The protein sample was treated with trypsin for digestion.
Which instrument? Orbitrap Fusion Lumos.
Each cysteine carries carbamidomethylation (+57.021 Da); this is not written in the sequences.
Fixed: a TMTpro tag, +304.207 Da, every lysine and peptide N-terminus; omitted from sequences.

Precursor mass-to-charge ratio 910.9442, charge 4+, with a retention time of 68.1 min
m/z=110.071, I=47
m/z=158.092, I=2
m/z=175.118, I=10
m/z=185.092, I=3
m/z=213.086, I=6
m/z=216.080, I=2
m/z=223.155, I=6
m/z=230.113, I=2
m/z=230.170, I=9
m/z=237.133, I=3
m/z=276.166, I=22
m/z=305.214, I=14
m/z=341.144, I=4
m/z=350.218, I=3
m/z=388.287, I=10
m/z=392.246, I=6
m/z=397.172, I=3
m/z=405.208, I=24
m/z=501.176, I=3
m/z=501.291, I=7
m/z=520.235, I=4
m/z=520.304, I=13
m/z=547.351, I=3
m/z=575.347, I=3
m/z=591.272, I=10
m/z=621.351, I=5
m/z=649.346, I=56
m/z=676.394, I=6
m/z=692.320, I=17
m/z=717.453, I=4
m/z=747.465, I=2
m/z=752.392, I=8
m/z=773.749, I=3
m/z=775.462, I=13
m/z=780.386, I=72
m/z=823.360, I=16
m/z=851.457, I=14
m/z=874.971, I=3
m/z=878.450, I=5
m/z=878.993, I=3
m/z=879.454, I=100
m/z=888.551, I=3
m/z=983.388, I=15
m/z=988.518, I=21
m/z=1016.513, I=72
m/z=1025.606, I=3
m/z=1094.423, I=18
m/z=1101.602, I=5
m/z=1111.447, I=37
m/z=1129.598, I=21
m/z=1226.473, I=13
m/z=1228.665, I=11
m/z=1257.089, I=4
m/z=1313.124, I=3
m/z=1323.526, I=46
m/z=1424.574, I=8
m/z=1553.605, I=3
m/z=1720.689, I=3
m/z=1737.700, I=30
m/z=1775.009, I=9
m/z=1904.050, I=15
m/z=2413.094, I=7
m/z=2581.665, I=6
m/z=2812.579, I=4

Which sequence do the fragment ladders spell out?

The neutral mass of the precursor (m/z 910.9442, 4+) is 3639.748 Da.

y fragments, read from the C-terminus, starting with one water and one proton (19.018):
y1 175.118: +156.100 = R
y2 276.166: +101.048 = T
y3 405.208: +129.042 = E
y4 520.235: +115.027 = D
y5 591.272: +71.037 = A
y6 692.320: +101.048 = T
y7 823.360: +131.040 = M
y8 983.388: +160.028 = C(+57.02)
y9 1111.447: +128.059 = Q
y10 1226.473: +115.026 = D
y11 1323.526: +97.053 = P
y12 1424.574: +101.048 = T
y13 1553.605: +129.031 = E
y15 1737.700: +184.095 = a gap consistent with P + S
y? 2413.094: +675.394 = a gap (residues unknown)
Remainder from the last y ion to MH+: 1227.66 = a gap (residues unknown)

b series (read from the N-terminus; start 1.007, a proton):
b1 392.246: +391.239 = S with the terminal +304.21
b2 520.304: +128.058 = Q
b3 649.346: +129.042 = E
b4 780.386: +131.040 = M
b5 879.454: +99.068 = V
b6 1016.513: +137.059 = H
b7 1129.598: +113.085 = L/I
b8 1228.665: +99.067 = V
b10 1775.009: +546.344 = a gap consistent with K(+304.21) + N
b11 1904.050: +129.041 = E

Sequence with mass gaps: SQEMVHLV{546.344}E{184.095}ETPDQCMTADETR. Mass does not tell L from I, so L stands for either.

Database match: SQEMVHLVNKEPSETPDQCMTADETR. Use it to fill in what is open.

546.344: NK[TMTpro], 546.345 by calculation
184.095: PS, 184.085 by calculation
Whole peptide: calculated 3639.746 Da, measured 3639.748.

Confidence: high
Fragment assignments:
175.118 → y1
276.166 → y2
405.208 → y3
520.235 → y4
591.272 → y5
692.320 → y6
823.360 → y7
983.388 → y8
1111.447 → y9
1226.473 → y10
1323.526 → y11
1424.574 → y12
1553.605 → y13
1737.700 → y15
2413.094 → y18
1313.124 → y20(2+)
392.246 → b1
520.304 → b2
649.346 → b3
780.386 → b4
879.454 → b5
1016.513 → b6
1129.598 → b7
1228.665 → b8
1775.009 → b10
1904.050 → b11
158.092 → y1-NH3
1094.423 → y9-NH3
1720.689 → y15-NH3
621.351 → a3
752.392 → a4
851.457 → a5
988.518 → a6
1101.602 → a7
185.092 → PS internal
213.086 → PD internal
237.133 → VH internal
341.144 → PDQ internal
350.218 → VHL internal
501.176 → PDQC internal
547.351 → NK internal
676.394 → NKE internal
775.462 → VNKE internal
110.071 → imm. H
305.214 → whole tag